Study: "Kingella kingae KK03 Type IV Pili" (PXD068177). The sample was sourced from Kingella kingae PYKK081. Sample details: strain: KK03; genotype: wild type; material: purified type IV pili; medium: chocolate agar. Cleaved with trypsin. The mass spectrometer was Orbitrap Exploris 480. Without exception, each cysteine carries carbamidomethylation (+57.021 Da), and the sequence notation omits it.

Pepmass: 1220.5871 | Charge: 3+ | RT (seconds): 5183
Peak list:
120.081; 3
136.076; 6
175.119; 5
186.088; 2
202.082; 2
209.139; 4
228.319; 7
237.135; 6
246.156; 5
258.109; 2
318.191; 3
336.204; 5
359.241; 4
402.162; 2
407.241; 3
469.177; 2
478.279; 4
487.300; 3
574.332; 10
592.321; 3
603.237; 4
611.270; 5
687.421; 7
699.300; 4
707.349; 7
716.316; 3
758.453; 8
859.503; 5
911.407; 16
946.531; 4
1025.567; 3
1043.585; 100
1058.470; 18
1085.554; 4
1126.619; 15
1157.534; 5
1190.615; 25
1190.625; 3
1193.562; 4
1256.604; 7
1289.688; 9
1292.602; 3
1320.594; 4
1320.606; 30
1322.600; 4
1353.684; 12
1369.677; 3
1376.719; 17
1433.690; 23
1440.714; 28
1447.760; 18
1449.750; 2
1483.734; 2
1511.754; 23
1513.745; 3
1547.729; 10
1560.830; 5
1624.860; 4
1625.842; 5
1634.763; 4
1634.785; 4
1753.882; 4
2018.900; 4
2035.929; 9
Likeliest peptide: HVVAANDGM(ox)FYVLNSSGQEIASYM(ox)PSTALSQLAR
Probability correct: 99%
Modifications: oxidation on M9 and oxidation on M24 | Formula: C158H247N43O53S2 | Calculated mass: 3658.7396 Da | Mass error: -0.0 ppm | Backbone bonds with an ion: 29 of 33 | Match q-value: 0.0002 | Neutral mass: 3658.739 Da
Assignments:
175.119,y1
246.156,y2
359.241,y3
487.300,y4
574.332,y5
687.421,y6
758.453,y7
859.503,y8
946.531,y9
1043.585,y10
1190.615,y11
1353.684,y12
1440.714,y13
1511.754,y14
1753.882,y16
237.135,b2
336.204,b3
407.241,b4
478.279,b5
592.321,b6
707.349,b7
911.407,b9
1058.470,b10
611.270,b11^2+
1320.606,b12
1433.690,b13
1547.729,b14
1634.763,b15
2035.929,b19
1025.567,y10-18
1126.619,y11-64
1289.688,y12-64
1376.719,y13-64
1447.760,y14-64
318.191,b3-18
1157.534,b11-64
1256.604,b12-64
1483.734,b14-64
2018.900,b19-17
209.139,a2
186.088,int. AN
202.082,int. NS
258.109,int. QE
402.162,int. SGQE
469.177,int. ASYM(ox)
120.081,imm F
136.076,imm Y